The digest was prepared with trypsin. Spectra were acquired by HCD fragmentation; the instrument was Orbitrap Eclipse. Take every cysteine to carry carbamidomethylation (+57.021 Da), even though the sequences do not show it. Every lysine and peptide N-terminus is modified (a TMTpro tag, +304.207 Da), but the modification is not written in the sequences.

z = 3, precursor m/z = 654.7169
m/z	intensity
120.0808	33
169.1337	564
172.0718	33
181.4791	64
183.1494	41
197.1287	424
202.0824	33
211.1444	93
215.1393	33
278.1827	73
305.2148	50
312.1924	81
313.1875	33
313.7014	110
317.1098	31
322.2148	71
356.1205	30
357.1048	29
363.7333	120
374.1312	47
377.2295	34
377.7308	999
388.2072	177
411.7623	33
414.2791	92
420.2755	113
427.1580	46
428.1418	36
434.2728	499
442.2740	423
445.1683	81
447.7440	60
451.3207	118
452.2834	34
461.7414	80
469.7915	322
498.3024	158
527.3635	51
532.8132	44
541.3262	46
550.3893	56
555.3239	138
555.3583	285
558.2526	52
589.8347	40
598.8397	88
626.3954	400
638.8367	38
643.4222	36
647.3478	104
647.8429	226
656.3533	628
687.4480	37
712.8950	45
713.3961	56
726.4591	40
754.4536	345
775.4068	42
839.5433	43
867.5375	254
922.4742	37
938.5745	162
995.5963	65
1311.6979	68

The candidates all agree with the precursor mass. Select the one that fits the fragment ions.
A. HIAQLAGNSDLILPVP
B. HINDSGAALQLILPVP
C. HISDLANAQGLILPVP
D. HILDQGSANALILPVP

A, namely HIAQLAGNSDLILPVP. Ion types: b and y; matched: 20 for A, 8 for B, 8 for C and 8 for D.

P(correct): 99%
Ions assigned: 215.14 is y2, 312.19 is y3, 442.27 is b1, 555.36 is b2, 278.18 is b2++, 626.40 is b3, 313.70 is b3++, 754.45 is b4, 377.73 is b4++, 867.54 is b5, 434.27 is b5++, 938.57 is b6, 469.79 is b6++, 995.60 is b7, 498.30 is b7++, 555.32 is b8++, 598.84 is b9++, 1311.70 is b10, 656.35 is b10++, 712.90 is b11++, 197.13 is y2-H2O, 589.83 is b9-H2O++, 647.35 is b10-H2O++, 647.84 is b10-NH3++, 414.28 is a1, 527.36 is a2, 726.46 is a4, 839.54 is a5, 172.07 is int(GN), 183.15 is int(LP-CO), 202.08 is int(NS), 211.14 is int(LP), 313.19 is int(IAQ), 317.11 is int(NSD), 374.13 is int(GNSD), 305.21 is whole tag, 713.40 is b11++ M+1